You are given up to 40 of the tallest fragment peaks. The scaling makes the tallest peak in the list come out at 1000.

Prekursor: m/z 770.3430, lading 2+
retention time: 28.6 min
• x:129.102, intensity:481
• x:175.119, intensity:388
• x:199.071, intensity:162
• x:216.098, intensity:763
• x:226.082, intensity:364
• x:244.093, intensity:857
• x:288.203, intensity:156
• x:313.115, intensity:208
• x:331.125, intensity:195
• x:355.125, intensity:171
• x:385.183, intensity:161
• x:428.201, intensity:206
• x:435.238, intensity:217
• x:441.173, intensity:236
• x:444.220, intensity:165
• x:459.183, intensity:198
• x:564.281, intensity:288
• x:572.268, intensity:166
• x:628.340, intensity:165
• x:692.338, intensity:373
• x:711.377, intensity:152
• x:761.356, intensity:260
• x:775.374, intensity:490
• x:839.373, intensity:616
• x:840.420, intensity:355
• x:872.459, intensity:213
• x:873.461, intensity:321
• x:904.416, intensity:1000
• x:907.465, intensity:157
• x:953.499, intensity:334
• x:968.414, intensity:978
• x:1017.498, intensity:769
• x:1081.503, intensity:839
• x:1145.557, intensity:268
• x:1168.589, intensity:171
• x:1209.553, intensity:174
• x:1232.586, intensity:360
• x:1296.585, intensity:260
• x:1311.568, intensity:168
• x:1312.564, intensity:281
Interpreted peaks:
ion	m/z
y1	175.119
a2	216.098
b2-18	226.082
b2	244.093
y2	288.203
b3-18	313.115
b3	331.125
y3	435.238
b4-18	441.173
b4	459.183
y4	564.281
b5	572.268
y5-64	628.340
y5	692.338
y6-64	775.374
y6	839.373
y7-64	904.416
y7	968.414
y8-64	1017.498
y8	1081.503
y9-64	1145.557
y9	1209.553
y10-64	1232.586
y10	1296.585
Interpretation: NESQLEM[Oxidation]QEM[Oxidation]IR
Match confidence: almost certain, 99%
Alternative assignments: none close
Modifications: oxidation on M7 and oxidation on M10
Molecular formula: C60H102N18O25S2
Calculated mass: 1538.6705 Da
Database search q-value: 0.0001
From protein: Lipocalin/cytosolic fatty-acid binding domain-containing protein (KIW84_020379, A0A9D4YAG4)
Location: 187-198
Species: Pisum sativum
Neutral mass: 1538.671 Da

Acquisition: The biological source of the sample is Lathyrus oleraceus. Recorded for this sample: material: chloroplast membrane fraction; extract: sucrose gradient membrane fraction, in-gel tryptic digest. The protease used was trypsin. Spectra from Orbitrap Eclipse.